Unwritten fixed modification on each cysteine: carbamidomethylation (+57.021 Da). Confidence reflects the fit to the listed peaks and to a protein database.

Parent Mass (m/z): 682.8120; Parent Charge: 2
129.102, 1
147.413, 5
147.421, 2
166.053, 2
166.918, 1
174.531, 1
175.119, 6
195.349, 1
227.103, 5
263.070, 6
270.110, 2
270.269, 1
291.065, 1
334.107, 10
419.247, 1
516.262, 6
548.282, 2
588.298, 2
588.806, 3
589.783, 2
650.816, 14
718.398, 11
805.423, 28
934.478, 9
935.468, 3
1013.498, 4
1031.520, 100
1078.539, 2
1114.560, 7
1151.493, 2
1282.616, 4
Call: ADM[+15.9949]PESGIEMIR
Match confidence: high, 99%
PTMs: oxidation on M3 | Chemical formula: C55H93N15O21S2 | Monoisotopic mass: 1363.6112 Da | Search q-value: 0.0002 | Measured neutral mass: 1363.609 Da | Residues the ladder does not order: A1-D2, G7-I8, M10-I11
Peak identities:
y9 1031.520
y7 805.423
parent-CH4SO++ 650.816
y6 718.398
b3 334.107
y8 934.478
y10-CH4SO 1114.560
y1 175.119
y9++ 516.262
int. DM[+15.9949] 263.070
int. PE 227.103
y9-H2O 1013.498
b3-CH4SO 270.110
y10++ 589.783
y4 548.282
y3 419.247

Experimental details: Organisms in this study: Spodoptera frugiperda and Trichoplusia ni. Protease used: trypsin. The peak lists were processed by MaxQuant, which moves fragments of known charge to their 1+ m/z.